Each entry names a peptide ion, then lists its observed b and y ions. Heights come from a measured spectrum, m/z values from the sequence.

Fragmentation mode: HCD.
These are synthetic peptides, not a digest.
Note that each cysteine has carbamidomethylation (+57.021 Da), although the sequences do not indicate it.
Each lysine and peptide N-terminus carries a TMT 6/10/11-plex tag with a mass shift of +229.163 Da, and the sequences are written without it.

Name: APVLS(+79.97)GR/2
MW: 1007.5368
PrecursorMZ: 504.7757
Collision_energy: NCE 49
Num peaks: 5
175.119 72 y1
232.140 16 y2
301.207 100 b1
398.260 26 b2
497.328 40 b3

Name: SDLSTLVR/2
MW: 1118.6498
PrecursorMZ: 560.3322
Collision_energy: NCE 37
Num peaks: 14
175.119 100 y1
274.187 5 y2
317.202 8 b1
387.271 4 y3
432.229 54 b2
488.319 4 y4
545.313 21 b3
575.351 9 y5
632.345 23 b4
688.435 62 y6
733.393 73 b5
803.462 13 y7
846.477 51 b6
945.545 21 b7

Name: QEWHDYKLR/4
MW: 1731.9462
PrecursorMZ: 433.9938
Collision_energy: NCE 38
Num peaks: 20
175.119 32 y1
288.203 5 y2
323.234 4 y3^2+
354.208 29 y6^3+
358.229 62 b1
404.766 72 y4^2+
405.708 5 b4^2+
416.235 4 y7^3+
462.279 97 y5^2+
463.222 14 b5^2+
482.591 5 b7^3+
487.271 100 b2
520.285 1 b8^3+
530.809 56 y6^2+
544.754 2 b6^2+
623.848 5 y7^2+
673.351 14 b3
688.370 4 y8^2+
808.524 1 y4
923.551 2 y5

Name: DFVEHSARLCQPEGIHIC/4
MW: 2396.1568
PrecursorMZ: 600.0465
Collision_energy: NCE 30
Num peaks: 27
179.048 11 y1
292.133 8 y2
345.197 3 b1
413.200 3 y7^2+
429.221 6 b5^2+
472.737 2 b6^2+
482.245 1 b10^3+
492.266 5 b2
524.931 7 b11^3+
559.936 5 y14^3+
591.334 6 b3
599.297 2 y5
600.296 100 b13^3+
619.303 11 b14^3+
656.998 1 b15^3+
702.684 6 b16^3+
720.377 11 b4
722.864 2 b10^2+
727.356 2 y12^2+
728.340 1 y6
770.872 8 y13^2+
786.893 7 b11^2+
825.392 5 y7
839.401 4 y14^2+
903.922 1 y15^2+
928.452 10 b14^2+
984.994 8 b15^2+

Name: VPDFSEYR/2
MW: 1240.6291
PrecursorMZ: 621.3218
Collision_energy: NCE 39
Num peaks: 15
175.119 41 y1
329.239 100 b1
338.182 93 y2
426.291 1 b2
457.206 2 y7^2+
467.225 2 y3
541.318 51 b3
554.257 4 y4
688.387 12 b4
701.325 89 y5
775.419 13 b5
816.352 7 y6
904.461 27 b6
913.405 95 y7
1067.525 6 b7

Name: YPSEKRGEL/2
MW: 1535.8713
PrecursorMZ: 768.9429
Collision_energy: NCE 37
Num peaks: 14
393.234 100 b1
416.266 11 y5^2+
474.267 4 y4
490.286 2 b2
572.830 32 y8^2+
577.318 3 b3
610.364 16 b6^2+
638.874 4 b7^2+
703.396 23 b8^2+
706.361 16 b4
831.525 26 y5
960.568 2 y6
1047.600 5 y7
1144.652 78 y8

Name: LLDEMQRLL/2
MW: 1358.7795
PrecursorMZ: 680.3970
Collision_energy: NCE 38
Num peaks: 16
132.102 4 y1
245.186 13 y2
343.254 62 b1
401.287 10 y3
456.338 24 b2
529.346 7 y4
558.308 82 b7^2+
571.365 100 b3
614.850 11 b8^2+
660.386 29 y5
700.408 76 b4
789.429 67 y6
831.448 34 b5
904.456 19 y7
959.507 14 b6
1017.540 28 y8

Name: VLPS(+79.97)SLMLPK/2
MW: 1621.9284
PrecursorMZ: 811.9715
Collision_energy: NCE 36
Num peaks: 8
329.239 71 b1
376.276 21 y1
442.323 63 b2
473.328 100 y2
586.413 14 y3
717.453 8 y4
830.537 3 y5
917.569 3 y6

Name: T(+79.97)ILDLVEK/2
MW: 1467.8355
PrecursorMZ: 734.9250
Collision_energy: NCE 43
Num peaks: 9
376.276 100 y1
411.184 23 b1
505.318 79 y2
604.387 40 y3
717.471 49 y4
752.379 8 b4
832.498 30 y5
945.582 23 y6
1058.666 13 y7

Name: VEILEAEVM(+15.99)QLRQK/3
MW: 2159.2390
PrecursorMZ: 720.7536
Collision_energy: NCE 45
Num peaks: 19
329.239 46 b1
330.721 2 y3^2+
376.276 35 y1
387.263 5 y4^2+
451.293 7 y5^2+
458.281 100 b2
504.334 34 y2
571.365 68 b3
660.435 5 y3
674.384 1 y9^2+
684.449 52 b4
773.519 3 y4
813.492 72 b5
884.529 54 b6
901.578 6 y5
1013.572 43 b7
1112.640 9 b8
1259.675 1 b9
1784.978 4 b13